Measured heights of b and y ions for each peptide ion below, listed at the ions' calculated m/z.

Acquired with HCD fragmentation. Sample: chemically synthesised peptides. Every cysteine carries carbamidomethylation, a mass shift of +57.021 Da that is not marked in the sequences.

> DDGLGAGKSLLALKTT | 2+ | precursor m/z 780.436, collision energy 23
221.11   8 [y2+], 231.06   1 [b2+], 288.08   10 [b3+], 349.21   31 [y3+], 401.17   7 [b4+], 458.19   3 [b5+], 462.29   12 [y4+], 514.27   3 [b11++], 529.23   6 [b6+], 533.33   10 [y5+],
549.79   9 [b12++], 551.85   1 [y11++], 580.36   11 [y12++], 586.25   2 [b7+], 606.34   6 [b13++], 636.90   2 [y13++], 646.41   4 [y6+], 665.41   42 [y14++], 670.38   16 [b14++], 714.34   3 [b8+],
720.91   100 [b15++], 722.92   18 [y15++], 759.50   2 [y7+], 801.37   3 [b9+], 846.53   6 [y8+], 914.46   5 [b10+], 974.62   2 [y9+], 1027.54   11 [b11+], 1031.65   9 [y10+], 1098.58   18 [b12+],
1102.68   3 [y11+], 1159.70   7 [y12+], 1211.66   39 [b13+], 1339.76   4 [b14+]

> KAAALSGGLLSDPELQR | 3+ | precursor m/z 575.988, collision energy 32
175.12   4 [y1+], 271.18   1 [b3+], 303.18   3 [y2+], 321.68   34 [y5++], 328.69   3 [b8++], 342.21   2 [b4+], 379.20   2 [y6++], 385.23   1 [b9++], 416.26   10 [y3+], 455.30   6 [b5+],
485.29   2 [b11++], 542.33   3 [b6+], 545.30   8 [y4+], 599.35   2 [b7+], 642.36   100 [y5+], 656.37   31 [b8+], 757.38   11 [y6+], 769.46   52 [b9+], 844.42   30 [y7+], 882.54   5 [b10+],
957.50   6 [y8+], 1084.60   3 [b12+]

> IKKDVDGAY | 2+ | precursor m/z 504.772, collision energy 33
182.08   100 [y1+], 242.19   6 [b2+], 253.12   13 [y2+], 310.14   2 [y3+], 350.21   3 [b6++], 370.28   2 [b3+], 378.72   3 [b7++], 414.23   11 [b8++], 448.23   7 [y8++], 485.31   4 [b4+],
584.38   7 [b5+], 699.40   9 [b6+], 756.43   8 [b7+], 767.36   27 [y7+], 827.46   34 [b8+], 895.45   23 [y8+]

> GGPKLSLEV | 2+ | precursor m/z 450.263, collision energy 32
115.05   3 [b2+], 118.09   100 [y1+], 212.10   6 [b3+], 247.13   4 [y2+], 270.66   1 [b6++], 327.20   1 [b7++], 340.20   13 [b4+], 393.24   2 [y7++], 453.28   28 [b5+], 540.31   64 [b6+],
653.40   78 [b7+], 688.42   4 [y6+], 782.44   42 [b8+], 785.48   3 [y7+]

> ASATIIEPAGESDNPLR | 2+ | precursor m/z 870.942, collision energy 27
175.12   1 [y1+], 230.11   1 [b3+], 331.16   11 [b4+], 385.26   3 [y3+], 444.25   16 [b5+], 499.30   6 [y4+], 528.26   6 [y10++], 557.33   7 [b6+], 592.78   1 [y11++], 686.37   6 [b7+],
701.36   4 [y6+], 830.40   1 [y7+], 887.42   6 [y8+], 958.46   3 [y9+], 1055.51   100 [y10+], 1184.55   42 [y11+], 1297.64   40 [y12+], 1410.72   5 [y13+]

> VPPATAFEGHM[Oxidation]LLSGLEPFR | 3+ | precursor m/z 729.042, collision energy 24
197.13   27 [b2+], 365.22   2 [b4+], 419.24   4 [y3+], 466.27   1 [b5+], 548.28   2 [y4+], 577.77   1 [b11++], 634.31   3 [b12++], 658.34   1 [y11++], 686.86   2 [y12++], 690.85   2 [b13++],
718.39   5 [y6+], 805.42   10 [y7+], 824.91   3 [y14++], 860.43   3 [y15++], 910.95   5 [y16++], 918.50   4 [y8+], 946.47   4 [y17++], 995.00   100 [y18++], 1031.59   2 [y9+], 1043.52   4 [y19++],
1178.62   1 [y10+]

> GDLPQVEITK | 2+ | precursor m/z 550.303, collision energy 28
147.11   2 [y1+], 173.06   2 [b2+], 248.16   4 [y2+], 286.14   6 [b3+], 361.24   2 [y3+], 407.74   100 [y7++], 464.28   12 [y8++], 490.29   5 [y4+], 589.36   7 [y5+], 717.41   8 [y6+],
814.47   59 [y7+], 927.55   2 [y8+]